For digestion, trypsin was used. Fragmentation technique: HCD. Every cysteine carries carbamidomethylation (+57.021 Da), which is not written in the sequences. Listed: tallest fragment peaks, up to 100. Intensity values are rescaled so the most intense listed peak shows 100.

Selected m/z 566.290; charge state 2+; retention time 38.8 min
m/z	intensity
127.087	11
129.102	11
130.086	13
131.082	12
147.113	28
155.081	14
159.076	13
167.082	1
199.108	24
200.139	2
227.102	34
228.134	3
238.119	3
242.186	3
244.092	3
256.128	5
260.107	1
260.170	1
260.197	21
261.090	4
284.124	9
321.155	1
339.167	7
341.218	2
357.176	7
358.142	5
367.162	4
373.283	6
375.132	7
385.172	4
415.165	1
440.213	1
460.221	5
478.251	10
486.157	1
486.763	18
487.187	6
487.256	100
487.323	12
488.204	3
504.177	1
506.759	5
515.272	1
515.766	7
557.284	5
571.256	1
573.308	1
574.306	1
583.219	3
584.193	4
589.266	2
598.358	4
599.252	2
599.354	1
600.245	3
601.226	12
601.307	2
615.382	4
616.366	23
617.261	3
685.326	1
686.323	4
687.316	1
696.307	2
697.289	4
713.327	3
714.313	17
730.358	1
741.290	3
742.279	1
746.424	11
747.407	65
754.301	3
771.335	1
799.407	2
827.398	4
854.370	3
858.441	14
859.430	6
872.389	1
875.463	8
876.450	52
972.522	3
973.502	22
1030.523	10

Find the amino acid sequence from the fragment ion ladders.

The neutral mass is 1130.565 Da for the 2+ precursor at m/z 566.290.

y series (read from the C-terminus; start 19.018, water plus a proton):
y1 147.113: +128.095 = K
y2 260.197: +113.084 = L/I
y3 373.283: +113.086 = L/I
y4 487.323: +114.040 = N
y5 616.366: +129.043 = possibly E
y6 747.407: +131.041 = M
y7 876.450: +129.043 = E
y8 973.502: +97.052 = P
y9 1030.523: +57.021 = G
Gap from the last y ion to MH+: 101.05 = T

The b ions, taken from the N-terminus, build up from a proton (1.007):
b2 159.076: +158.069 = a gap (could be A + S, or G + T, in either order)
b3 256.128: +97.052 = P
b4 385.172: +129.044 = E
b? 872.389: +487.217 = an unassigned stretch
From the last b ion up to MH+ less water: 241.17 = a gap (could be K + L/I, in either order)

Putting the steps together: TGPEM{129.043}NLLK. This is not a full sequence. L = Leu or Ile.

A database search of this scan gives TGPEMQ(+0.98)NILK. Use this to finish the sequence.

The gap of 129.043 is Q(+0.98), calculated 129.043.
The peptide's calculated mass is 1130.564 Da.

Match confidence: probable, 95%
Matched peaks: [(127.09, "int GP-CO"), (129.10, "y1-H2O"), (130.09, "y1-NH3"), (131.08, "a2"), (147.11, "y1"), (155.08, "int GP"), (159.08, "b2"), (199.11, "int PE-CO"), (227.10, "int PE"), (228.13, "a3"), (238.12, "b3-H2O"), (242.19, "y2-H2O"), (244.09, "int Q(+0.98)N"), (256.13, "b3"), (260.20, "y2"), (261.09, "int EM"), (284.12, "int GPE"), (341.22, "int NIL"), (357.18, "a4"), (358.14, "int PEM"), (367.16, "b4-H2O"), (373.28, "y3"), (375.13, "int MQ(+0.98)N"), (385.17, "b4"), (415.17, "int GPEM"), (478.25, "y8-H2O++"), (487.19, "int PEMQ(+0.98)"), (487.26, "y8++"), (487.32, "y4"), (504.18, "int EMQ(+0.98)N"), (506.76, "y9-H2O++"), (515.77, "y9++"), (557.28, "precursor-H2O++"), (601.23, "int PEMQ(+0.98)N"), (616.37, "y5"), (714.31, "int PEMQ(+0.98)NI"), (741.29, "b7-H2O"), (747.41, "y6"), (854.37, "b8-H2O"), (858.44, "y7-H2O"), (859.43, "y7-NH3"), (872.39, "b8"), (876.45, "y7"), (973.50, "y8"), (1030.52, "y9")]